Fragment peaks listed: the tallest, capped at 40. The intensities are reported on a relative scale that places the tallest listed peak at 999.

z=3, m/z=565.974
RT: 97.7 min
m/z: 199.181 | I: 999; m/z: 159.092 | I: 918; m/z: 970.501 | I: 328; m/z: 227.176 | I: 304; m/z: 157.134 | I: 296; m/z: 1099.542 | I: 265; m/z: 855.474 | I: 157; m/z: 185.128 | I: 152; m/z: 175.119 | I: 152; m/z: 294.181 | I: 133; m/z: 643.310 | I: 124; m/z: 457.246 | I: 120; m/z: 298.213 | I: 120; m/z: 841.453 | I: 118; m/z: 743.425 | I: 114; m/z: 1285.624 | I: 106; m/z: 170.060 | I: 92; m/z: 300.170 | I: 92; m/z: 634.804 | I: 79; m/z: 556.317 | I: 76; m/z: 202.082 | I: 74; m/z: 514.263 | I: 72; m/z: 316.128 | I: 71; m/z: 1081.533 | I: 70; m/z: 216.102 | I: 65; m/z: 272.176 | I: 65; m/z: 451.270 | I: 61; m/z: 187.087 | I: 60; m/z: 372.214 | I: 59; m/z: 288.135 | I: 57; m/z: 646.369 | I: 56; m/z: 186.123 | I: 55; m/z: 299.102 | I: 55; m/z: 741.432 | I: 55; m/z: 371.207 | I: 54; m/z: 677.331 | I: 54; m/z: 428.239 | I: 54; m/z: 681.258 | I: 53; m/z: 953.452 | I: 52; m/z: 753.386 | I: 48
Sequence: LIALWENNK[Carboxymethyl]VYFK
ID confidence: favoured
Precursor neutral mass: 1694.900 Da
What each peak is: 157.134 -> internal IA-CO, 159.092 -> immonium W, 185.128 -> internal IA, 199.181 -> a2, 227.176 -> b2, 272.176 -> internal LW-CO, 288.135 -> internal WE-CO, 294.181 -> y2, 298.213 -> b3, 300.170 -> internal LW, 316.128 -> internal WE, 371.207 -> internal ALW, 457.246 -> y3, 514.263 -> internal NNK[Carboxymethyl]V, 556.317 -> y4, 634.804 -> y9-NH3++, 643.310 -> y9++, 970.501 -> y7, 1081.533 -> y8-H2O, 1099.542 -> y8, 1285.624 -> y9

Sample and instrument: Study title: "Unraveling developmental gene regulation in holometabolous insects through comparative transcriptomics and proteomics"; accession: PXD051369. The sample was taken from Bombyx mori. Sample conditions: material: whole animal; time: egg, freshly laid (white); stage: egg. For digestion, trypsin was used. Data were collected with HCD fragmentation on Orbitrap Exploris 480.